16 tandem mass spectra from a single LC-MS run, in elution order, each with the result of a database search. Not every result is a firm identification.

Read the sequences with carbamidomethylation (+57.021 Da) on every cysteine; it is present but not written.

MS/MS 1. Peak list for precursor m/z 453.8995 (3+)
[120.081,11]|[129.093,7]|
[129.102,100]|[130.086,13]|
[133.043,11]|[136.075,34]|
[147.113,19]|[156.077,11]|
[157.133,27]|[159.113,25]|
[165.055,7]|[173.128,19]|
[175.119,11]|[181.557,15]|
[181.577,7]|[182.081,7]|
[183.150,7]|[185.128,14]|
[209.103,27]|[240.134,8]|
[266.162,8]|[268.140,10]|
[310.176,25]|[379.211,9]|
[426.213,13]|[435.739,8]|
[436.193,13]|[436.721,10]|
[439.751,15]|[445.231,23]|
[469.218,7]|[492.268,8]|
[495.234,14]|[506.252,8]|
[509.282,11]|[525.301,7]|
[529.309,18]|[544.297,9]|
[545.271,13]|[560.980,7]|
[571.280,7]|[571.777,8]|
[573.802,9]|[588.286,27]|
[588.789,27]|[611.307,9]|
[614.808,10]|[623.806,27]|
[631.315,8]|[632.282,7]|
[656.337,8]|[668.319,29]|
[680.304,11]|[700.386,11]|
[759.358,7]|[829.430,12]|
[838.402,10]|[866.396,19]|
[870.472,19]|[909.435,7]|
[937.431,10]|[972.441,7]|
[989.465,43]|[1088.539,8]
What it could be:
* LASVCERPHYK | very high
Elemental formula: C59H94N18O17S
Species: Homo sapiens
Residues whose order the peaks leave open: R7-H9
Labelled peaks: 129.102 (y1-18), 989.465 (y7), 136.075 (Imm-Y), 588.789 (y9^2+i), 588.286 (y9^2), 157.133 (a2), 623.806 (y10^2), 310.176 (y2), 147.113 (y1), 495.234 (y7^2), 185.128 (b2), 130.086 (y1-17), 829.430 (y6), 700.386 (y5), 133.043 (Imm-C(cam)), 614.808 (y10-18^2), 1088.539 (y8), 972.441 (y7-17)

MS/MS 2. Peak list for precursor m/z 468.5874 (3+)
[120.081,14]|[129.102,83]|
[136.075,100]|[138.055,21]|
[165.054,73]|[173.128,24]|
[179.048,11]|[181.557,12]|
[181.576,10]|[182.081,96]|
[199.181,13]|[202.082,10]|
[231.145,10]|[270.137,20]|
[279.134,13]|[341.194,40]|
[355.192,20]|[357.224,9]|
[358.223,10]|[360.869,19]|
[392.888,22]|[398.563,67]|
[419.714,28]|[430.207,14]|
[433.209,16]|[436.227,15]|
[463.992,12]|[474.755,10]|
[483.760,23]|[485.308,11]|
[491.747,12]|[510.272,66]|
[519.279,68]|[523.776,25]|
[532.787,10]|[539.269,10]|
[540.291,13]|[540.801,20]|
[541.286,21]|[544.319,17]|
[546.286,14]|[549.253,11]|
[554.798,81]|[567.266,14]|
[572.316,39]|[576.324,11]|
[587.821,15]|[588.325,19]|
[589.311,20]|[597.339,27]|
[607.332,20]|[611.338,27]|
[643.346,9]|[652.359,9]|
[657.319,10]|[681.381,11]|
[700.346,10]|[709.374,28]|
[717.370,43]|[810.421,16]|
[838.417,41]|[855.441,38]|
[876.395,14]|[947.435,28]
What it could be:
* SLRSQHEKAALY with an M+1 precursor | very high
Elemental formula: C61H99N19O19
Species: Homo sapiens
Residues whose order the peaks leave open: S1-R3, S4-Q5
Labelled peaks: 136.075 (Imm-Y), 182.081 (y1), 554.798 (b10^2), 519.279 (b9^2), 510.272 (b9-18^2), 838.417 (b7), 572.316 (b5), 419.714 (b7^2), 709.374 (b6), 611.338 (b11^2), 523.776 (y9^2), 173.128 (a2), 483.760 (b8^2), 355.192 (b6^2), 544.319 (a5), 810.421 (a7), 546.286 (b10-17^2), 681.381 (a6), 474.755 (b8-18^2), 357.224 (b3)

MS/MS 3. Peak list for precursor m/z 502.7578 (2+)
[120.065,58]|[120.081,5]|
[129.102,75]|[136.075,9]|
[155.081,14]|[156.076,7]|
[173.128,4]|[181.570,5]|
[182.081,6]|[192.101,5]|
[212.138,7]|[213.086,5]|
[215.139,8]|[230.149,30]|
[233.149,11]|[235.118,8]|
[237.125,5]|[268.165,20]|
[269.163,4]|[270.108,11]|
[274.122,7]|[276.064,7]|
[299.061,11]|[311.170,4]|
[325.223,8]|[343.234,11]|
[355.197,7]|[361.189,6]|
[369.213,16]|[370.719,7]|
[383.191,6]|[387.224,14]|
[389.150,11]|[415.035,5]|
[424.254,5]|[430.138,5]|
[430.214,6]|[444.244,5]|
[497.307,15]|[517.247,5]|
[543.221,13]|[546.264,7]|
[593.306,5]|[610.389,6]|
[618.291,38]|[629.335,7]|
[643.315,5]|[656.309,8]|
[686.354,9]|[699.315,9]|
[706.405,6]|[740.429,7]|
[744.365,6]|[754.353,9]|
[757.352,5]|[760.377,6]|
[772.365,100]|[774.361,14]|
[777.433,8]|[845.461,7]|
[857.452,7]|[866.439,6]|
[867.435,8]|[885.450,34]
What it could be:
* TKICDPGLT | high
Elemental formula: C42H73N11O15S
Residues whose order the peaks leave open: T1-K2, C4-D5, P6-G7
Labelled peaks: 772.365 (b7), 120.065 (y1), 618.291 (b5), 885.450 (b8), 230.149 (b2), 268.165 (int. PGL), 369.213 (y4-18), 155.081 (int. PG), 387.224 (y4), 389.150 (int. ICD), 233.149 (y2), 270.108 (int. DPG), 343.234 (b3), 754.353 (b7-18), 215.139 (y2-18), 325.223 (b3-18), 867.435 (b8-18), 212.138 (b2-18), 274.122 (int. IC), 857.452 (a8), 276.064 (int. CD), 383.191 (int. DPGL), 430.138 (int. CDPG), 517.247 (int. KICD), 757.352 (y7-18), 213.086 (int. DP)

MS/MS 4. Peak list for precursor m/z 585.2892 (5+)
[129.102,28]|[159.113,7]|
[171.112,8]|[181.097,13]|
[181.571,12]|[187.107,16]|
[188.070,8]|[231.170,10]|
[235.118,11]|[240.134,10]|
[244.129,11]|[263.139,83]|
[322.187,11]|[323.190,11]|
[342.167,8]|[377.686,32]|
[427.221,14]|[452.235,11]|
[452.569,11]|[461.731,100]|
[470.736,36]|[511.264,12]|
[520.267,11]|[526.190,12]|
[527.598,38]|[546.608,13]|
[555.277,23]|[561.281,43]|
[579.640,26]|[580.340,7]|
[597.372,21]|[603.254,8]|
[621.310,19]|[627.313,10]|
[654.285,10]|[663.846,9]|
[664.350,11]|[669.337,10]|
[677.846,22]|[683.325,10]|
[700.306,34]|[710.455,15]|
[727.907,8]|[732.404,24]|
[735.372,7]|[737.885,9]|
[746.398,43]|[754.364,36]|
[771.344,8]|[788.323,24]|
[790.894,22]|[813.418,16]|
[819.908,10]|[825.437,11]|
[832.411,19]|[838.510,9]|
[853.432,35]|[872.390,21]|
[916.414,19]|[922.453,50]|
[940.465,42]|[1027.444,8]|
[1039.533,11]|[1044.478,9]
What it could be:
* RERDSERAPASVPETPTAVTAPHSSSW with an M+1 precursor | high
Elemental formula: C123H193N39O44
Species: Homo sapiens
Residues whose order the peaks leave open: R1-V12, P13-E14, P16-T17, A18-V19, H23-W27
Labelled peaks: 561.281 (b15^3), 940.465 (b17^2), 527.598 (b14^3), 700.306 (y6), 677.846 (b12^2), 790.894 (b14^2), 872.390 (y8), 832.411 (b15-18^2), 427.221 (int. VPET), 452.569 (b12^3+i), 452.235 (b12^3), 627.313 (b17^3), 669.337 (b12-17^2), 240.134 (int. APA), 771.344 (y7), 603.254 (y5)

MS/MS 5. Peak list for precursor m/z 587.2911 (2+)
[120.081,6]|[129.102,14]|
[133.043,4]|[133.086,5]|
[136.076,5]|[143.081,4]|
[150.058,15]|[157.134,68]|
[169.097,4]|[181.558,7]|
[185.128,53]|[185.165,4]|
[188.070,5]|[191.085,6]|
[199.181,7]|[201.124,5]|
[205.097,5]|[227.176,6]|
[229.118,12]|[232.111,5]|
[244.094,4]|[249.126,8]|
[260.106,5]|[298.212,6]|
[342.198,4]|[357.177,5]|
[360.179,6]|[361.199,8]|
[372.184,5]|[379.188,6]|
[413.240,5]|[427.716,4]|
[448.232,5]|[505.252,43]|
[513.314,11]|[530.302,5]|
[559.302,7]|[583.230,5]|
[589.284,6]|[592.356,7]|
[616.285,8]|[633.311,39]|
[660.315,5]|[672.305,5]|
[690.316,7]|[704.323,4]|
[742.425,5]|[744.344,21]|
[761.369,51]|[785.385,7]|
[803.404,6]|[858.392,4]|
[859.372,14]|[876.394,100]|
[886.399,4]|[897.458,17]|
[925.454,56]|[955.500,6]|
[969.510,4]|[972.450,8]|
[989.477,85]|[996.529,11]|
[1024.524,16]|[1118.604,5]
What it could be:
* SMDVRAPPAVM | high
Elemental formula: C49H84N14O15S2
Species: Homo sapiens
Residues whose order the peaks leave open: S1-M2, D3-R5
Labelled peaks: 925.454 (b9), 897.458 (a9), 1024.524 (b10), 150.058 (y1), 996.529 (a10), 249.126 (y2), 589.284 (b5), 379.188 (b7^2), 191.085 (a2), 955.500 (y9), 660.315 (b6), 427.716 (b8^2)

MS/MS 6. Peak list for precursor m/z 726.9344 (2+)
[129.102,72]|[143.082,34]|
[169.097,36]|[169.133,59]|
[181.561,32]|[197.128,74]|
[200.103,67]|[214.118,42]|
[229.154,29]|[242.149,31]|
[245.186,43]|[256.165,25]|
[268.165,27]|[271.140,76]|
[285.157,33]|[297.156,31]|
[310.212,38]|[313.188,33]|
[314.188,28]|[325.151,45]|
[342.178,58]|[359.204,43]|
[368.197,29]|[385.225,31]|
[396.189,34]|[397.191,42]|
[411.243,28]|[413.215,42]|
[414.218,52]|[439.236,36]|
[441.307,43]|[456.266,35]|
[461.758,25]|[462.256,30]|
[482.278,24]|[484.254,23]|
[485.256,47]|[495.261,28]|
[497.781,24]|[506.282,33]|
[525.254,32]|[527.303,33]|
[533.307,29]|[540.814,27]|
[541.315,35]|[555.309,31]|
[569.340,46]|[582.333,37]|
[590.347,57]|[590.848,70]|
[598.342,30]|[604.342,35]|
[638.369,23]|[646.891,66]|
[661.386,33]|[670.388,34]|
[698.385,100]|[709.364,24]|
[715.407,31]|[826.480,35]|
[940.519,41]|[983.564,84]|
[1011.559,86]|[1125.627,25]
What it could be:
* RTTPLEKNAPVLL with an M+1 precursor | very high
Elemental formula: C65H114N18O19
Species: Homo sapiens
Residues whose order the peaks leave open: R1-T3, P4-L5, P10-V11
Labelled peaks: 698.385 (b6), 1011.559 (b9), 983.564 (a9), 342.178 (b3-17), 569.340 (b5), 245.186 (y2), 359.204 (b3), 441.307 (y4), 940.519 (b8), 310.212 (int. PVL), 604.342 (b11^2), 826.480 (b7), 670.388 (a6), 506.282 (b9^2), 462.256 (b8-17^2), 268.165 (int. APV), 461.758 (b8-18^2)

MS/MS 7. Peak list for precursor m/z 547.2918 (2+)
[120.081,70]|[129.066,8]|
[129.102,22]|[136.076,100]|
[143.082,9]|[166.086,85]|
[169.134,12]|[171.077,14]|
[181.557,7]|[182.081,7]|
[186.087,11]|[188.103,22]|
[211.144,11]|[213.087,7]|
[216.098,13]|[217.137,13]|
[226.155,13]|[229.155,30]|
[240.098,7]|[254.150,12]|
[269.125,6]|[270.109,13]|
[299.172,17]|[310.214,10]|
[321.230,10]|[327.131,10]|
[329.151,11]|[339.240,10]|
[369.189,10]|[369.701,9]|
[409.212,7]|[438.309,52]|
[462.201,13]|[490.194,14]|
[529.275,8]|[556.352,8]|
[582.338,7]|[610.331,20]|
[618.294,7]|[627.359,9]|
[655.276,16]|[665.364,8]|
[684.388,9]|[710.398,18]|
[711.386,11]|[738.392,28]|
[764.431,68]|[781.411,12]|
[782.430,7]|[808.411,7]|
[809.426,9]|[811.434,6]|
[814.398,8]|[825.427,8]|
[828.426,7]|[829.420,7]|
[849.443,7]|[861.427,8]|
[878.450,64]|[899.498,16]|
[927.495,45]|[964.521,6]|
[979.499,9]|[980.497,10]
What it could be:
* KPIVPDGGYF with an M+1 precursor | very high
Elemental formula: C53H77N11O14
Species: Homo sapiens
Residues whose order the peaks leave open: K1-P2, P5-G8
Labelled peaks: 136.076 (Imm-Y), 166.086 (y1), 120.081 (Imm-F), 764.431 (b8), 438.309 (b4), 927.495 (b9), 655.276 (y6), 899.498 (a9), 490.194 (int. PDGGY), 270.109 (int. PDG), 226.155 (b2), 211.144 (int. PI), 329.151 (y2), 339.240 (b3), 327.131 (int. PDGG), 310.214 (int. PIV), 321.230 (b3-18), 213.087 (int. PD)

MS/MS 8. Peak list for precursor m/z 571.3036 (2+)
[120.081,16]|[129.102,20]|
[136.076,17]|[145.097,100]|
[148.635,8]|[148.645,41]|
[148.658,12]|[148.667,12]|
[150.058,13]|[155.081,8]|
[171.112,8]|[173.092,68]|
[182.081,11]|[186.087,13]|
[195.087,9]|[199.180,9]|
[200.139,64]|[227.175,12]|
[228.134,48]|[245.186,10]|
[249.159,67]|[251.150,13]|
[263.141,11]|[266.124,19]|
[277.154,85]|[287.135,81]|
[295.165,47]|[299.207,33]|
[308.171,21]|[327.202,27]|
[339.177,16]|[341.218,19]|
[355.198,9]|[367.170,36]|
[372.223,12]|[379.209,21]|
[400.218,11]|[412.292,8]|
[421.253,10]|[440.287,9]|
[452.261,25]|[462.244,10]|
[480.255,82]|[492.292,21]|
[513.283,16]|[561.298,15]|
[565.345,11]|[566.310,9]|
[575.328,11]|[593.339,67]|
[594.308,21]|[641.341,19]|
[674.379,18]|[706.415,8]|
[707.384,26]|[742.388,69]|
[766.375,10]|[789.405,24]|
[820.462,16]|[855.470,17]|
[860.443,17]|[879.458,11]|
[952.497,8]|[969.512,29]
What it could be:
* TANITAGHLLM | very high
Elemental formula: C49H84N14O15S
Species: Homo sapiens
Residues whose order the peaks leave open: T1-A2, A6-G7
Labelled peaks: 145.097 (a2), 287.135 (b3), 742.388 (y7), 173.092 (b2), 367.170 (int. TAGH), 969.512 (y9), 379.209 (int. AGHL), 308.171 (int. GHL), 641.341 (y6), 266.124 (int. AGH), 855.470 (y8), 513.283 (y4), 150.058 (y1), 372.223 (a4), 400.218 (b4), 263.141 (y2), 879.458 (b9), 766.375 (b8), 421.253 (int. GHLL), 155.081 (b2-18), 952.497 (y9-17)

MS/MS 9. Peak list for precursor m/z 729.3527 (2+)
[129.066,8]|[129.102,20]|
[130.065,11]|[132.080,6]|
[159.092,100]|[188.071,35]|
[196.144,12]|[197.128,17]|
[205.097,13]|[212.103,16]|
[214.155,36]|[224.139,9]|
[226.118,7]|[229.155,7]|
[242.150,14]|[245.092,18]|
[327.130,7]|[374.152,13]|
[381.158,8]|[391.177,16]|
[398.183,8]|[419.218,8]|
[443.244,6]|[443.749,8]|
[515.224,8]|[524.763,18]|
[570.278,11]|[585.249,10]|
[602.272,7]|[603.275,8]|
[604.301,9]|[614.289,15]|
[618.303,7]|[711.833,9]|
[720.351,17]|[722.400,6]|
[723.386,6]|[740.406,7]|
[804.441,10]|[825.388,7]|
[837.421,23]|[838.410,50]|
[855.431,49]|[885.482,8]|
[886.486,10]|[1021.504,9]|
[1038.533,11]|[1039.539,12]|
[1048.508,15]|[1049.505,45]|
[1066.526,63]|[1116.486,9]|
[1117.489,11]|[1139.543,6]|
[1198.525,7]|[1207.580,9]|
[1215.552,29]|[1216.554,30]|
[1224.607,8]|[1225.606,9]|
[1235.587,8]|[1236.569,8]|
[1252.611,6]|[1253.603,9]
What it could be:
* QIVNREDPNWW with an M+1 precursor | very high
Elemental formula: C66H93N19O19
Species: Homo sapiens
Residues whose order the peaks leave open: Q1-I2, N4-E6, P8-N9
Labelled peaks: 159.092 (Imm-W), 1066.526 (b9), 838.410 (b7-17), 855.431 (b7), 1049.505 (b9-17), 214.155 (a2), 1216.554 (y9+i), 1215.552 (y9), 837.421 (b7-18), 524.763 (b9-18^2), 391.177 (y2), 212.103 (int. PN), 1048.508 (b9-18), 242.150 (b2), 205.097 (y1), 1039.539 (a9+i), 1038.533 (a9), 1117.489 (y8+i), 585.249 (y4-17), 1225.606 (a10+i), 1116.486 (y8), 224.139 (b2-18), 398.183 (int. PNW), 1224.607 (a10), 515.224 (int. NRED), 1235.587 (b10-17), 419.218 (b7-18^2), 603.275 (y4+i), 602.272 (y4), 327.130 (int. DPN), 1198.525 (y9-17), 740.406 (b6), 1252.611 (b10), 722.400 (b6-18), 723.386 (b6-17)

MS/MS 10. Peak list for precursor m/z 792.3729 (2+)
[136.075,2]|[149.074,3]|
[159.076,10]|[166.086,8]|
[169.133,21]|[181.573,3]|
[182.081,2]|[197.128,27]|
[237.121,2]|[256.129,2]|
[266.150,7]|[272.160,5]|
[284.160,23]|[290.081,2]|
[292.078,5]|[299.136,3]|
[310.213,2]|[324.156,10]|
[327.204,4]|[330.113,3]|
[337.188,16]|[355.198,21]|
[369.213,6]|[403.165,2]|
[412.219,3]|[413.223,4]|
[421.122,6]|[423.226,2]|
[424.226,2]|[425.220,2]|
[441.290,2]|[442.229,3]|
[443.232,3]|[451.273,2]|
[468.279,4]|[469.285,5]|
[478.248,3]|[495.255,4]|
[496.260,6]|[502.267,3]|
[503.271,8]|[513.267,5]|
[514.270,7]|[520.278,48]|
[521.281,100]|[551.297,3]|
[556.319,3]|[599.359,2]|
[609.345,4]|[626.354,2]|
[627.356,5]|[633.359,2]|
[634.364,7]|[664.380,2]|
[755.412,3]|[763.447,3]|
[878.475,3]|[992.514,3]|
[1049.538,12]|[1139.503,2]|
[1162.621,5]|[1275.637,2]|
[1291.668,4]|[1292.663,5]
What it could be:
* MCELGNDVINRVY with an M+1 precursor | high
Elemental formula: C66H107N19O22S2
Species: Homo sapiens
Residues whose order the peaks leave open: M1-C2, N10-V12
Labelled peaks: 1049.538 (y9), 421.122 (b3), 1162.621 (y10), 292.078 (b2), 1292.663 (y11+i), 1291.668 (y11), 551.297 (y4), 763.447 (y6), 992.514 (y8), 878.475 (y7), 664.380 (y5), 136.075 (Imm-Y), 182.081 (y1)

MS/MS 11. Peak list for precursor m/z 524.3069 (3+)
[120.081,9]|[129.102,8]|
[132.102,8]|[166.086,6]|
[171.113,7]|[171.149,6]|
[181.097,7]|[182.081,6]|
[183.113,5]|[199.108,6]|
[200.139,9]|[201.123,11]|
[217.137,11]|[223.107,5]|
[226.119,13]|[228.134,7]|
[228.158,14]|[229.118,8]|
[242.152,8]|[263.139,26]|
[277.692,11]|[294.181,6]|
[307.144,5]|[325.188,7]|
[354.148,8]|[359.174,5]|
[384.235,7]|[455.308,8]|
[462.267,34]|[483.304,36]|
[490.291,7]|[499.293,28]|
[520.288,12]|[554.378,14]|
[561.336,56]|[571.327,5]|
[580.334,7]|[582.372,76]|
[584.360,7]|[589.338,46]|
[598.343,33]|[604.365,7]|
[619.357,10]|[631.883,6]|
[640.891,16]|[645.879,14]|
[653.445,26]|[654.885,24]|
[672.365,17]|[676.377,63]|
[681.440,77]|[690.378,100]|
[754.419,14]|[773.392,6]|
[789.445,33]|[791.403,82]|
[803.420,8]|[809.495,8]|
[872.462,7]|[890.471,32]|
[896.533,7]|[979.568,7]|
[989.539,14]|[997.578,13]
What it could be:
* IRNVVVVDGVRTPF | very high
Elemental formula: C71H119N21O19
Species: Homo sapiens
Residues whose order the peaks leave open: I1-N3
Labelled peaks: 791.403 (y7), 681.440 (b6), 582.372 (b5), 676.377 (y6), 483.304 (b4), 890.471 (y8), 653.445 (a6), 263.139 (y2), 654.885 (b12^2), 645.879 (b12-18^2), 554.378 (a5), 989.539 (y9), 520.288 (y4), 619.357 (y5), 120.081 (Imm-F), 242.152 (b4^2), 455.308 (a4), 181.097 (int. TP-18), 171.113 (int. TP-28), 872.462 (y8-18), 384.235 (b3), 604.365 (b11^2), 166.086 (y1), 773.392 (y7-18), 199.108 (int. TP)

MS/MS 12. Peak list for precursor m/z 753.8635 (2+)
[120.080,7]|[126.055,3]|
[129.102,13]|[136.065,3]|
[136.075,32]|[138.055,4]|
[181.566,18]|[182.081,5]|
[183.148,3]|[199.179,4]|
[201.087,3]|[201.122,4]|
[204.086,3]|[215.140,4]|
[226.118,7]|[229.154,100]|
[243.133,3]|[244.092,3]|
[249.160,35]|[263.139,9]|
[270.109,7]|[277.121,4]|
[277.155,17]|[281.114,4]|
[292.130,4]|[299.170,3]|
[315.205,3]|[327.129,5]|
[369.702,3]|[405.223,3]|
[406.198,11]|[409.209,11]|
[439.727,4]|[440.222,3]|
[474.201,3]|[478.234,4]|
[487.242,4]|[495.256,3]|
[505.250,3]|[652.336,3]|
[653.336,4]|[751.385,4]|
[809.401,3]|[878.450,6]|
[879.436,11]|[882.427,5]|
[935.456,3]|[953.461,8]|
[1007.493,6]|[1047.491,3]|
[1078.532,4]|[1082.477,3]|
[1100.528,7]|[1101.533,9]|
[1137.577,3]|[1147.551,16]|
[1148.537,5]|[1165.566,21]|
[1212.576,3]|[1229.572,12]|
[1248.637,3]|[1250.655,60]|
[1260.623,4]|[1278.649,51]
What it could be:
* YLEFAETGSVKDF with an M+1 precursor | very high
Elemental formula: C70H100N14O23
Species: Homo sapiens
Residues whose order the peaks leave open: Y1-L2, E6-T7, G8-V10, D12-F13
Labelled peaks: 249.160 (a2), 136.075 (Imm-Y), 277.155 (b2), 1229.572 (y11), 409.209 (y3), 406.198 (b3), 1101.533 (y10+i), 953.461 (y9), 1100.528 (y10), 120.080 (Imm-F), 882.427 (y8), 653.336 (y6+i), 281.114 (y2), 935.456 (y9-18), 652.336 (y6), 315.205 (int. SVK)

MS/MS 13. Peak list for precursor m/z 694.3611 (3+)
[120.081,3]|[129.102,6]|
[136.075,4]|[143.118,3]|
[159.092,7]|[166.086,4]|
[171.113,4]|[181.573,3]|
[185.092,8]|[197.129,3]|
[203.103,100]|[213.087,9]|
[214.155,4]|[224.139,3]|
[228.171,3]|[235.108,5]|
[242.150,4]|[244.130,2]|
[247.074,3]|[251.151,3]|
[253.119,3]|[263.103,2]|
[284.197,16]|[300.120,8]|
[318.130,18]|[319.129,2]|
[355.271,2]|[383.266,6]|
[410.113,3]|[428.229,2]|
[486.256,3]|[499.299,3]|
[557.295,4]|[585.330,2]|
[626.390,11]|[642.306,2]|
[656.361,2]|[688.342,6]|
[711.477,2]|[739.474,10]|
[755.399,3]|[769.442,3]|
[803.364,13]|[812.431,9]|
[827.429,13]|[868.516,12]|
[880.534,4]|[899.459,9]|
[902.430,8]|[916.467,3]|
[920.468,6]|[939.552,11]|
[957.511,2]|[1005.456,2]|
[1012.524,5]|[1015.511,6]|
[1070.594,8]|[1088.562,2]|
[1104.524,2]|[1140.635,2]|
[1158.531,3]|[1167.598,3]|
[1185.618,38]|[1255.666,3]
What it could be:
* QLWPSDVDKLSPTDNLPR | high
Elemental formula: C92H145N25O30
Species: Homo sapiens
Residues whose order the peaks leave open: Q1-L2, P4-V7, K9-L10, P12-D14, N15-R18
Labelled peaks: 827.429 (y15^2), 812.431 (y7), 899.459 (y8), 159.092 (Imm-W), 920.468 (y16^2), 214.155 (a2), 242.150 (b2), 499.299 (y4), 224.139 (b2-18), 1255.666 (y11), 1140.635 (y10), 428.229 (b3)

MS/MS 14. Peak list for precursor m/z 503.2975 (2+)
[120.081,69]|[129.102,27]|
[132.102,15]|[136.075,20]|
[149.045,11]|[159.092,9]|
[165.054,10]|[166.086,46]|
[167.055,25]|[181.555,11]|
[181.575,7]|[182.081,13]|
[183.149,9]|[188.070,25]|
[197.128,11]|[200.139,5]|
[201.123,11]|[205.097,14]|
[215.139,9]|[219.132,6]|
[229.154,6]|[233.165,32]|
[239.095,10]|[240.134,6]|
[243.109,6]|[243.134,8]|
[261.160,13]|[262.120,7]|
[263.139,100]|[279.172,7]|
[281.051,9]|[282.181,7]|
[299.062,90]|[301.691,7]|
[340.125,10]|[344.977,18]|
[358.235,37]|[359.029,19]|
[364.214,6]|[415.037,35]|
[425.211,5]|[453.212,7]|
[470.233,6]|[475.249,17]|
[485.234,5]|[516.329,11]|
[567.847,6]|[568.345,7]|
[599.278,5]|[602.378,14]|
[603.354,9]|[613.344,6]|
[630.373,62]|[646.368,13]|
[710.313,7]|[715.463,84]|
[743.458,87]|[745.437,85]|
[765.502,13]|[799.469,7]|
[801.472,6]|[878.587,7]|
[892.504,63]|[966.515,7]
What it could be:
* IFVRNLPF | very high
Elemental formula: C50H76N12O10
Residues whose order the peaks leave open: none
Labelled peaks: 263.139 (y2), 743.458 (b6), 745.437 (y6), 715.463 (a6), 120.081 (Imm-F), 892.504 (y7), 630.373 (b5), 166.086 (y1), 233.165 (a2), 602.378 (a5), 261.160 (b2), 646.368 (y5), 516.329 (b4), 613.344 (b5-17)

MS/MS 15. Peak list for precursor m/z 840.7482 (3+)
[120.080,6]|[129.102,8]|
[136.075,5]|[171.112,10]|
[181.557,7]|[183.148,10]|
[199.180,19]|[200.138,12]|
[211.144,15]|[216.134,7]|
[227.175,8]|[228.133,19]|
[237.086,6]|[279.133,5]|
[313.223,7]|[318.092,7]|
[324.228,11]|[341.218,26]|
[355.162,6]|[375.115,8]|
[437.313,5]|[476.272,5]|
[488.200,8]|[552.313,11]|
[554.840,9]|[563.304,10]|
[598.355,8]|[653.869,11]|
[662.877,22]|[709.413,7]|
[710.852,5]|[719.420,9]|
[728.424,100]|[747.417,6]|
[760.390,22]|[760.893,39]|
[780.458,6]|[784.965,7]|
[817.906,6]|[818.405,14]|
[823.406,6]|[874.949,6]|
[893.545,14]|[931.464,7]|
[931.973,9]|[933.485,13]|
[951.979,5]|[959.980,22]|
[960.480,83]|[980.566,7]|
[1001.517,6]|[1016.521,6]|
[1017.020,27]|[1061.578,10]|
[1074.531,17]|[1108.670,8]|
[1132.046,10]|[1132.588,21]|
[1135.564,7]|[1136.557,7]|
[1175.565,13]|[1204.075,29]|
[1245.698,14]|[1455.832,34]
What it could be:
* LGSDDIGNIDVREPELEDLTRY with an M+1 precursor | moderate
* LGSDDIGN[+0.9840]IDVREPELEDLTRY | very low
The 1 Da shift has two readings: isotope or deamidation.
Species: Homo sapiens
Labelled peaks for the leading candidate: 960.480 (y16^2+i), 760.893 (y12^2+i), 1017.020 (y17^2+i), 959.980 (y16^2), 760.390 (y12^2), 818.405 (y13^2+i), 552.313 (y4), 171.112 (b2), 931.973 (y15^2+i), 488.200 (b5), 1136.557 (y9+i), 1135.564 (y9), 931.464 (y15^2), 817.906 (y13^2), 1016.521 (y17^2), 355.162 (b4-18), 136.075 (Imm-Y), 710.852 (y11^2)

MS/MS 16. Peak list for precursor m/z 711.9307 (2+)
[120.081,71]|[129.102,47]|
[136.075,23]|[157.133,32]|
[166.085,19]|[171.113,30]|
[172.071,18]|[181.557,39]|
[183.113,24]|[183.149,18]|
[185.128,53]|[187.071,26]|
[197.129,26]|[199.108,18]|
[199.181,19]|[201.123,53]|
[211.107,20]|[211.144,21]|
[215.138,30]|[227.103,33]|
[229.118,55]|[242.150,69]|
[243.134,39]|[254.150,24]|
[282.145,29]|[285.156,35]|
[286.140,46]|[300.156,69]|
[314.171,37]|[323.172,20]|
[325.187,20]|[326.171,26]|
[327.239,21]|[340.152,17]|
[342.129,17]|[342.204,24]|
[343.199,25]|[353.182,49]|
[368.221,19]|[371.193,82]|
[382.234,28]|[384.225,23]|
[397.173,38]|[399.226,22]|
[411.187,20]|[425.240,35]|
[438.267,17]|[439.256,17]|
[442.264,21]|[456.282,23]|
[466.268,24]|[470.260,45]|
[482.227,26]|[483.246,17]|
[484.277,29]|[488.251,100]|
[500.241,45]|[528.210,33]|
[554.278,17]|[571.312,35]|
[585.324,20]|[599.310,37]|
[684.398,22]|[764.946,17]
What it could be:
* GNIVVKLPLPPGAF with an M+1 precursor | very low
* IAGELDLPILKVAA | very low
More than one sequence is compatible with the scan.
Labelled peaks for the leading candidate: 488.251 (y5), 120.081 (Imm-F), 285.156 (b3), 466.268 (b5-17), 384.225 (b4), 166.085 (y1), 172.071 (b2)

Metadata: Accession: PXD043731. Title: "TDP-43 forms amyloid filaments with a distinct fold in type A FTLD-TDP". The specimen is from Homo sapiens. Proteins were proteolysed with chymotrypsin. The fragmentation method was HCD, and the measurements were made on Orbitrap Eclipse.